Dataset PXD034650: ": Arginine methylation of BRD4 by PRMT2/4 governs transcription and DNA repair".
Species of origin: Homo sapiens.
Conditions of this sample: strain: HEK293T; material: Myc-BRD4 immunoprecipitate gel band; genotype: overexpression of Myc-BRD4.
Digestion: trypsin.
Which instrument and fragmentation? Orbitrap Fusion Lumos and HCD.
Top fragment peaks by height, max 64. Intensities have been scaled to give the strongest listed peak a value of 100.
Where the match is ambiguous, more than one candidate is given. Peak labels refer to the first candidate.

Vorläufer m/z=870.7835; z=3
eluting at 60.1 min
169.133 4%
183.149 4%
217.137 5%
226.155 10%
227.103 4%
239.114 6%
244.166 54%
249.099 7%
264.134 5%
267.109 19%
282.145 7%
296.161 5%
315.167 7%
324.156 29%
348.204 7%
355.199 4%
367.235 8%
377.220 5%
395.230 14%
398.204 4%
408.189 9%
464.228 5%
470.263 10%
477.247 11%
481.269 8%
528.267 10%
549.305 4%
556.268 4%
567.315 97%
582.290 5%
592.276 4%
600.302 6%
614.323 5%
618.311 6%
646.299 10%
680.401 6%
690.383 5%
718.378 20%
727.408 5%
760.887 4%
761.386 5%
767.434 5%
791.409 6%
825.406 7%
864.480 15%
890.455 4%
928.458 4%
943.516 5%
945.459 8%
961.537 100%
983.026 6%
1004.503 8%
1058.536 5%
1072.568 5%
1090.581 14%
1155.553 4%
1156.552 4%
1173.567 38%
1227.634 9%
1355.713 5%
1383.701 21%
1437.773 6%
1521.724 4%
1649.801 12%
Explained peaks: 226.155 [y2-H2O]; 227.103 [internal PT(+27.99)]; 239.114 [internal HE-CO]; 244.166 [y2]; 249.099 [internal HE-H2O]; 264.134 [internal PPS-H2O]; 267.109 [internal HE]; 282.145 [internal PPS]; 315.167 [b3]; 324.156 [internal EPP]; 348.204 [internal PIH]; 355.199 [y3-H2O]; 395.230 [internal PPSL]; 398.204 [b4-H2O]; 464.228 [b9-H2O++]; 470.263 [y4]; 477.247 [internal PIHE]; 481.269 [y9++]; 549.305 [y5-H2O]; 567.315 [y5]; 600.302 [b6-H2O]; 614.323 [y11++]; 618.311 [b6]; 680.401 [y6]; 760.887 [b14++]; 761.386 [b14++ iso1]; 767.434 [y7]; 825.406 [b15++]; 864.480 [y8]; 943.516 [y9-H2O]; 945.459 [b9]; 961.537 [y9]; 1058.536 [b10]; 1072.568 [y10-H2O]; 1090.581 [y10]; 1155.553 [b11-H2O]; 1156.552 [b11-NH3]; 1173.567 [b11]; 1227.634 [y11]; 1355.713 [a13]; 1383.701 [b13]; 1437.773 [y13]; 1649.801 [b15]
Suggested sequence: KADTTTPT(+27.99)TIDPIHEPPSLPPEPK
Confidence: 30%
Also possible: KADTTTPTT(+27.99)IDPIHEPPSLPPEPK, 30%; KADTTT(+27.99)PTTIDPIHEPPSLPPEPK, 10%; KADTT(+27.99)TPTTIDPIHEPPSLPPEPK, 10%
The fragments leave the site open.
Protein's organism: Homo sapiens
Precursor neutral mass: 2609.329 Da